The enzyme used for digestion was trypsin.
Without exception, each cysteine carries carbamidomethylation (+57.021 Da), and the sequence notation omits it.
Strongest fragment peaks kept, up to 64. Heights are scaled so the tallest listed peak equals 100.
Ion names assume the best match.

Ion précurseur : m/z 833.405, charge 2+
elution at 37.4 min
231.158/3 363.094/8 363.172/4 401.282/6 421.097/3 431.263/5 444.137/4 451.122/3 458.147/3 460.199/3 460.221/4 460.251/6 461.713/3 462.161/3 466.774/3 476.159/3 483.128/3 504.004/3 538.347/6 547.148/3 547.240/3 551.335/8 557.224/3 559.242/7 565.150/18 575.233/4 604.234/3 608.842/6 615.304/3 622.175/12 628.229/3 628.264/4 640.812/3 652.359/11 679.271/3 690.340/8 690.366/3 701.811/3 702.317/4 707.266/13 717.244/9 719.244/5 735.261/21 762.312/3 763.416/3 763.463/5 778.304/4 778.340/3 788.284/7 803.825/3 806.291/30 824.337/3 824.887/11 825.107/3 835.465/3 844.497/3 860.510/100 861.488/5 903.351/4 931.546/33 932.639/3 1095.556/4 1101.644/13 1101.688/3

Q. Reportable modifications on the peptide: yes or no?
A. None.

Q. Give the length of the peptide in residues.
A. Peptide length = 15 residues.

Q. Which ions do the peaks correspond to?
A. b3+ = 363.094, y3+ = 401.282, y4+ = 538.347, b5-H2O+ = 547.148, y10++ = 551.335, b5+ = 565.150, y11++ = 608.842, b6+ = 622.175, y12++ = 652.359, a7+ = 707.266, b7-H2O+ = 717.244, b7+ = 735.261, y6+ = 763.463, a8+ = 778.304, b8-H2O+ = 788.284, b8+ = 806.291, precursor-NH3++ = 824.887, y7+ = 860.510, b9+ = 903.351, y8+ = 931.546, y10+ = 1101.644

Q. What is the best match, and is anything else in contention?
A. CSDSDGLAPPQHLIR [99%]

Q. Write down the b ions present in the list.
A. b3, b5, b6, b7, b8 and b9.

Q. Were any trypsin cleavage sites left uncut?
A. It has none.

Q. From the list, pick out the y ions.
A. y3, y4, y6, y7, y8, y10, y11 and y12.